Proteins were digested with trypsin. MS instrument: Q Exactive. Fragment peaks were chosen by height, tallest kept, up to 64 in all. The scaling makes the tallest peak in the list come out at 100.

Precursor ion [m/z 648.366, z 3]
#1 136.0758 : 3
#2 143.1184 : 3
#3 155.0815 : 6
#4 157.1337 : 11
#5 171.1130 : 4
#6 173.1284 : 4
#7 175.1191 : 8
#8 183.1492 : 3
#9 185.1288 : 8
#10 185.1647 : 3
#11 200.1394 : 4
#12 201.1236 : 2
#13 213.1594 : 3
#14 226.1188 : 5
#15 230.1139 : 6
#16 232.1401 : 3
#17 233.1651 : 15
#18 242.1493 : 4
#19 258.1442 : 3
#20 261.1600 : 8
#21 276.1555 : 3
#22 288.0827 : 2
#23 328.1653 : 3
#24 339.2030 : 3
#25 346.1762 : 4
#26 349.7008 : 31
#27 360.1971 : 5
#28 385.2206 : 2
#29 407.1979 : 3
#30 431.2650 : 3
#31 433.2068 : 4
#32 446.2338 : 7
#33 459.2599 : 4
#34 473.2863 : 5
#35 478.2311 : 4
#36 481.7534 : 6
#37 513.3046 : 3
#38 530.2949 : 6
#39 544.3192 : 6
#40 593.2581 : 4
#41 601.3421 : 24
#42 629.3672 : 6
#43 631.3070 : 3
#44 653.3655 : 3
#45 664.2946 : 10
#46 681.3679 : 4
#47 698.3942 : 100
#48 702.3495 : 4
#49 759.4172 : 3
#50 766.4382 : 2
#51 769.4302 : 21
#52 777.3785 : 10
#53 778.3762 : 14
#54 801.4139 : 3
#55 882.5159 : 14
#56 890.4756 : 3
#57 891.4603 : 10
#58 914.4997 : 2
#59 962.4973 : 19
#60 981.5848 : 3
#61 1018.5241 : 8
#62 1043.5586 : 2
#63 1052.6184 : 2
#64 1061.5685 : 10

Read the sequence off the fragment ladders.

A neutral mass of 1942.076 Da follows from the precursor at m/z 648.366 with charge 3+.

Beginning at water plus a proton (19.018), read the y ions from the C-terminus:
y1 175.1191: +156.1013 = R
y2 232.1401: +57.0210 = G
y3 360.1971: +128.0570 = Q
y4 473.2863: +113.0892 = L/I
y5 544.3192: +71.0329 = A
y6 601.3421: +57.0229 = G
y7 698.3942: +97.0521 = P
y8 769.4302: +71.0360 = A
y9 882.5159: +113.0857 = L/I
y10 981.5848: +99.0689 = V
y11 1052.6184: +71.0336 = A
The gap from the last y ion to the whole peptide (MH+) is 890.47, which corresponds to a gap, left open

Beginning at a proton (1.007), read the b ions from the N-terminus:
b2 261.1600: +260.1527 = possibly F + L/I (order not shown)
b4 433.2068: +172.0468 = possibly D + G (order not shown)
b6 631.3070: +198.1002 = possibly P + T (order not shown)
b7 778.3762: +147.0692 = F
b8 891.4603: +113.0841 = L/I
b9 962.4973: +71.0370 = A
b10 1061.5685: +99.0712 = V

Partial sequence: [260.1527][172.0468][198.1002]FLAVLAPGALQGR. Leu and Ile weigh the same, so both are written L.

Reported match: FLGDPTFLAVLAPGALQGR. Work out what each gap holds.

The gap of 260.1527 is FL, calculated 260.152.
The gap of 172.0468 is GD, calculated 172.048.
The gap of 198.1002 is PT, calculated 198.100.
Peptide mass: 1942.068 Da (calculated).

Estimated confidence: near certain
Explained peaks: y1 (175.12) | y2 (232.14) | y3 (360.20) | y4 (473.29) | y5 (544.32) | y6 (601.34) | y7 (698.39) | y7²⁺ (349.70) | y8 (769.43) | y8²⁺ (385.22) | y9 (882.52) | y10 (981.58) | y11 (1052.62) | b2 (261.16) | b4 (433.21) | b6 (631.31) | b7 (778.38) | b8 (891.46) | b9 (962.50) | b10 (1061.57) | y7-NH3 (681.37) | b10-H2O (1043.56) | a2 (233.17) | int. LG-CO (143.12) | int. PG (155.08) | int. LA-CO (157.13) | int. LG (171.11) | int. LA (185.13) | int. VL-CO (185.16) | int. VL (213.16) | int. APG (226.12) | int. LQ (242.15) | int. PTF-H2O (328.17) | int. LAPG (339.20) | int. PTF (346.18) | int. FLAV (431.27) | int. PTFL (459.26) | int. PTFLA (530.29) | int. PTFLAV (629.37)